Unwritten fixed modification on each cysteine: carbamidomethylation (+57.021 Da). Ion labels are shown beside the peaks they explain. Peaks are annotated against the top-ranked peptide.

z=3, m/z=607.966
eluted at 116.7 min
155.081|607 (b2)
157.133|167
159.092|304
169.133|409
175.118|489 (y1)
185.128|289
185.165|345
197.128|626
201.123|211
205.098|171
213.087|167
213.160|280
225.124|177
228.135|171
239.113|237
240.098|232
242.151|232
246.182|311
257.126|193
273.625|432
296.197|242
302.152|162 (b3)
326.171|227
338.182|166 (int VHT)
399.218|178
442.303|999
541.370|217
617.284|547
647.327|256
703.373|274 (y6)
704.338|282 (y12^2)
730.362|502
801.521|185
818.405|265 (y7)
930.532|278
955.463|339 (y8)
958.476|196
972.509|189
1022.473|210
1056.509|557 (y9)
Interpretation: PGFIDVHTHDDTNVVR - 0.99
PTMs: none | Molecular formula: C79H120N24O26 | Calculated mass: 1820.8806 Da | Explained intensity: 25% | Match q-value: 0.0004 | From protein: D-aminoacylase (N-acyl-D-amino-acid deacylase) (Rmet_4772, Q1LDZ2) | Protein positions: 61-76 | Protein's organism: Cupriavidus metallidurans | Precursor neutral mass: 1820.876 Da

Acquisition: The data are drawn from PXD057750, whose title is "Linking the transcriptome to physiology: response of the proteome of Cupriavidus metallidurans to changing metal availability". The sample was sourced from Cupriavidus metallidurans CH34. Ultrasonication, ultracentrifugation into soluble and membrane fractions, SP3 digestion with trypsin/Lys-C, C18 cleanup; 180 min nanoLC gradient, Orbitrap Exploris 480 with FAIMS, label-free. Sample conditions: medium: Tris-buffered mineral salt medium with sodium gluconate. Peptides were generated by digestion with trypsin. Fragmentation: HCD; instrument: Orbitrap Exploris 480.